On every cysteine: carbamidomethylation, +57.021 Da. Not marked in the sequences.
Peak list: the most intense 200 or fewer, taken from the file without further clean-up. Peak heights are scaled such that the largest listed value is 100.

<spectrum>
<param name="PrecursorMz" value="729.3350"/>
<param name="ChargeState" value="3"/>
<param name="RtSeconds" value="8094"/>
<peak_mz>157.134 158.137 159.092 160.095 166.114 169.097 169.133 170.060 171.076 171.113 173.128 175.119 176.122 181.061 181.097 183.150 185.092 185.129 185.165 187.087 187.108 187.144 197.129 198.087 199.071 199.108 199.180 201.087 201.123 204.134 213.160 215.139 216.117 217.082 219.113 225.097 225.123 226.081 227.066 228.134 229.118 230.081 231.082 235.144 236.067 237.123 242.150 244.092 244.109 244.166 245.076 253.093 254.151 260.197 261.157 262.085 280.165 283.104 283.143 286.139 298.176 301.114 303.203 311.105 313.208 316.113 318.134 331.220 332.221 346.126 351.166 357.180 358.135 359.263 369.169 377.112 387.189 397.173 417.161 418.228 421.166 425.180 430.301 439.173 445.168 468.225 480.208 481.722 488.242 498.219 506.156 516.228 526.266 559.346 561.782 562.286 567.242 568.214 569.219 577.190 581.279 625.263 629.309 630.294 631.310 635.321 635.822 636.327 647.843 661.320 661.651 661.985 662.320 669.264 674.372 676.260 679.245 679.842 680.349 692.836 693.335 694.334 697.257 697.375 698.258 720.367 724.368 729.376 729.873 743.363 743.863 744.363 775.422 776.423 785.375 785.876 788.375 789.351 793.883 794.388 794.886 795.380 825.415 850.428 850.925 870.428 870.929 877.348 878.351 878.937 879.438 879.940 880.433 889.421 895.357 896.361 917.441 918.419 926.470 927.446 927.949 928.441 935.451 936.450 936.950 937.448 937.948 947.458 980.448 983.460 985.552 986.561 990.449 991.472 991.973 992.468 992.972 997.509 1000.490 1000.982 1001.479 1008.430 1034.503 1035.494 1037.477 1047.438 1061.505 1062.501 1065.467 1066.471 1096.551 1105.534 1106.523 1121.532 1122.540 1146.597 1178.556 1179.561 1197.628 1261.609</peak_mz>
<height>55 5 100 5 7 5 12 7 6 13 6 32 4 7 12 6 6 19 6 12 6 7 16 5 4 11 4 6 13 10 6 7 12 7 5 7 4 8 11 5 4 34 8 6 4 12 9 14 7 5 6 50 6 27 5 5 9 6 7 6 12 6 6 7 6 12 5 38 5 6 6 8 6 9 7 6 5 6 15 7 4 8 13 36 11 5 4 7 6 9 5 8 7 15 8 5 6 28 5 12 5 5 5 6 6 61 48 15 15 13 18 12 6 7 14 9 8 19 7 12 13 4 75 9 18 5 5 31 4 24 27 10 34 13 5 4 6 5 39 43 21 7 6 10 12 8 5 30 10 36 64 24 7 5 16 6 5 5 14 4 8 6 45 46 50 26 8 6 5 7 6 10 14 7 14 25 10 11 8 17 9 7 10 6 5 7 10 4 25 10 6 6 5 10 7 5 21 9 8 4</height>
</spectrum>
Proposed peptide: DHWEEPTLGWCTDEAVLK (secure, 99%)
PTMs: only the fixed ones
Elemental formula: C97H140N24O32S
Monoisotopic mass: 2184.9786 Da
Error: +2.1 ppm
Matched intensity: 32%
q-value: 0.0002
Protein match: Histone RNA hairpin-binding protein (cdl-1, Q09599)
Observed mass: 2184.983 Da
Peak annotations: 159.09 is immonium W, 160.10 is immonium W 13C, 225.10 is a2, 253.09 is b2, 260.20 is y2, 316.11 is int(DEA), 346.13 is int(TDE), 359.26 is y3, 377.11 is int(CTD), 417.16 is int(TDEA), 421.17 is b3-H2O, 430.30 is y4, 439.17 is b3, 445.17 is int(WEE), 468.23 is y8^2, 506.16 is int(CTDE), 559.35 is y5, 568.21 is b4, 569.22 is b4 13C, 669.26 is a5, 674.37 is y6, 679.25 is b5-H2O, 697.26 is b5, 698.26 is b5 13C, 775.42 is y7, 776.42 is y7 13C, 877.35 is b7-H2O, 878.35 is b7-H2O 13C, 895.36 is b7, 896.36 is b7 13C, 917.44 is y8-H2O, 918.42 is y8-NH3, 935.45 is y8, 936.45 is y8 13C, 937.45 is y8 13C2, 980.45 is a8, 1008.43 is b8, 1065.47 is b9, 1066.47 is b9 13C, 1121.53 is y9, 1122.54 is y9 13C, 1178.56 is y10, 1179.56 is y10 13C

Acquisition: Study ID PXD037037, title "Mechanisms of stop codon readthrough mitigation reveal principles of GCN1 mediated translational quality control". Species in the dataset: Caenorhabditis elegans and Homo sapiens. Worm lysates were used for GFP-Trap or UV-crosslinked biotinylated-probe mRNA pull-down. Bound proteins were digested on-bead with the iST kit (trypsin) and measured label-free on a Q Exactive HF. Proteins were cut into peptides with trypsin. Acquisition: HCD on Q Exactive HF.